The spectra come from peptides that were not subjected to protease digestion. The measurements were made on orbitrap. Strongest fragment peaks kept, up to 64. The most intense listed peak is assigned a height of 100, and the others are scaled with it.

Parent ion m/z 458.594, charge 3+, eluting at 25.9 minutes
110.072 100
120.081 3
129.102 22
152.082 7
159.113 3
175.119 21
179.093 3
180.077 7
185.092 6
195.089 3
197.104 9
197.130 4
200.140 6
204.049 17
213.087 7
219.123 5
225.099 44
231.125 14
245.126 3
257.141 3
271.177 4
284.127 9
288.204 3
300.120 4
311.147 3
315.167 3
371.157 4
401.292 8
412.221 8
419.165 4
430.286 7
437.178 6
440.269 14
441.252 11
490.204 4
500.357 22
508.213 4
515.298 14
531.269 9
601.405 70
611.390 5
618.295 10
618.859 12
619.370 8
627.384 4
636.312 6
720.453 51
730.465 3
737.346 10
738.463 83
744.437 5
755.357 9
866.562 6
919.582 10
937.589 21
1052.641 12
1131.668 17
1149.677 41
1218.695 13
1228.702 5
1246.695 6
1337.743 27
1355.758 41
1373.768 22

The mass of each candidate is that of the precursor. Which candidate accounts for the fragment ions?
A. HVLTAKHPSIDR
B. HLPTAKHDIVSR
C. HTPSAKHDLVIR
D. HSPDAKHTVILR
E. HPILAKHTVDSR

Option D. For the b and y ions, the match counts are 2 for A, 2 for B, 4 for C, 14 for D and 2 for E.

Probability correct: 99%
Marked peaks: 110.072 (imm(H)); 175.119 (y1); 185.092 (int. SP); 197.104 (a2); 200.140 (int. AK); 213.087 (int. PD); 225.099 (b2); 271.177 (y2-NH3); 284.127 (int. PDA); 288.204 (y2); 300.120 (int. SPD); 315.167 (int. DAK); 371.157 (int. SPDA); 401.292 (y3); 412.221 (int. PDAK); 419.165 (b4-H2O); 437.178 (b4); 490.204 (b5-H2O); 500.357 (y4); 508.213 (b5); 601.405 (y5); 618.295 (b6-H2O); 618.859 (y11++); 636.312 (b6); 720.453 (y6-H2O); 738.463 (y6); 755.357 (b7-H2O); 866.562 (y7); 919.582 (y8-H2O); 937.589 (y8); 1131.668 (y10-H2O); 1149.677 (y10); 1218.695 (y11-H2O); 1373.768 (precursor)